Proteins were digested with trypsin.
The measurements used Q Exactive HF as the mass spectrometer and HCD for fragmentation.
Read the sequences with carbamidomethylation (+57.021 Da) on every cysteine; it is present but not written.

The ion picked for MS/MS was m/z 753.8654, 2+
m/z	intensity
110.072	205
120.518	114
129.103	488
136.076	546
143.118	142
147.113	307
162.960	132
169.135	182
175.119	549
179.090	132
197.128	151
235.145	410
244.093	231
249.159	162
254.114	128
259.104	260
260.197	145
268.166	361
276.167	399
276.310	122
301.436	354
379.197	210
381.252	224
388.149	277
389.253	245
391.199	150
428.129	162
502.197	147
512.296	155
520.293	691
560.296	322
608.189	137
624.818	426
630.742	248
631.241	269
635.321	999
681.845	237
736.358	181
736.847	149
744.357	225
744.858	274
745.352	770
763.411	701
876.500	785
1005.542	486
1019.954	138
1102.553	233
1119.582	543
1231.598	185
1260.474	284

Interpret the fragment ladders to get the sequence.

The precursor m/z of 753.8654 at charge 2+ translates to a neutral mass of 1505.716 Da.

y-ion ladder, read starting at the C-terminus, from H2O plus a proton (19.018):
y1 175.119: +156.101 = R
y2 276.167: +101.048 = T
y3 389.253: +113.086 = L/I
y4 520.293: +131.040 = M
y5 635.321: +115.028 = D
y6 763.411: +128.090 = K
y7 876.500: +113.089 = L/I
y8 1005.542: +129.042 = E
y9 1119.582: +114.040 = N
How far from the last y ion to MH+? 387.14 = a gap (residues unknown)

Reading the b ions from the N-terminus, with a proton (1.007) as the start:
b? 259.104: +258.097 = perhaps E + E
b? 388.149: +129.045 = E
b? 502.197: +114.048 = N
b? 631.241: +129.044 = E

These singly charged ions give only part of the sequence: [gap 258.097]ENELKDMLTR. L is written for L/I.

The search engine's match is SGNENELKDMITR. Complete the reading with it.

258.097: SGN, 258.096 by calculation
The peptide's calculated mass is 1505.714 Da.

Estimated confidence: near certain, 99%
Peak identities:
| m/z | ion |
|---|---|
| 175.119 | y(1)+ |
| 244.093 | int. NE |
| 259.104 | b(3)+ |
| 276.167 | y(2)+ |
| 388.149 | b(4)+ |
| 389.253 | y(3)+ |
| 502.197 | b(5)+ |
| 520.293 | y(4)+ |
| 560.296 | y(9)++ |
| 624.818 | y(10)++ |
| 631.241 | b(6)+ |
| 635.321 | y(5)+ |
| 681.845 | y(11)++ |
| 744.858 | precursor-H2O++ |
| 745.352 | precursor-NH3++ |
| 763.411 | y(6)+ |
| 876.500 | y(7)+ |
| 1005.542 | y(8)+ |
| 1102.553 | y(9)-NH3+ |
| 1119.582 | y(9)+ |
| 1231.598 | y(10)-NH3+ |